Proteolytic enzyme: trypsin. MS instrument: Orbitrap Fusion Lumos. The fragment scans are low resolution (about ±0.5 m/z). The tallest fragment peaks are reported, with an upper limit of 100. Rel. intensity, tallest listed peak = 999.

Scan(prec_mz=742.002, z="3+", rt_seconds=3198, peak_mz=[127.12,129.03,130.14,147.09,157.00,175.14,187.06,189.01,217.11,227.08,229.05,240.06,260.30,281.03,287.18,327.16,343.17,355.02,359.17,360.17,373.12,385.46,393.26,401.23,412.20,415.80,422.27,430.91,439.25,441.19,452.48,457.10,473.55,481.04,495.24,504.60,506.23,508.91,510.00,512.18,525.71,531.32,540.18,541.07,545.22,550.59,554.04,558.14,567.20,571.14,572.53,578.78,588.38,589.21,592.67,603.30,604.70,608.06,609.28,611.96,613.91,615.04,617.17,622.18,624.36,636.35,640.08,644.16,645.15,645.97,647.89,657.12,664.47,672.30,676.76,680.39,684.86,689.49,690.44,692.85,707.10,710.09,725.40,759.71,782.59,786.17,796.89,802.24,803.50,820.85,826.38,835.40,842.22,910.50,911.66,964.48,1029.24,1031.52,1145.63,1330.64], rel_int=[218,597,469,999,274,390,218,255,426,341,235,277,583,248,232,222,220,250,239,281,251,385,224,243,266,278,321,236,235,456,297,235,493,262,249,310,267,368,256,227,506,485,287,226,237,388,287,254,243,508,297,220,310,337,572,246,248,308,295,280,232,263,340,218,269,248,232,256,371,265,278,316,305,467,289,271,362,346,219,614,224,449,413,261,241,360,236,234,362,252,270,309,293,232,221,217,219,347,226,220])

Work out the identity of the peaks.
y2 (260.30); y4 (473.55); y5 (588.38); y6 (689.49); y7 (803.50); y9 (1031.52); y10 (1145.63); b2 (175.14); b11-H2O²⁺ (531.32); y1 or a2 (147.09)

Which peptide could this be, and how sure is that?
SSSENSGNNTTNNNNTDNVIK, probability 99%

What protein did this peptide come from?
Suppressor of mar1-1 protein (SUM1, P46676), residues 453 to 473.

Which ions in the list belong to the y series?
y2, y4, y5, y6, y7, y9 and y10.

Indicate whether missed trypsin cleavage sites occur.
Zero.

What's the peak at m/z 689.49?
m/z 689.49 is assigned as y6, that is, the last 6 residues (TDNVIK), charge 1+.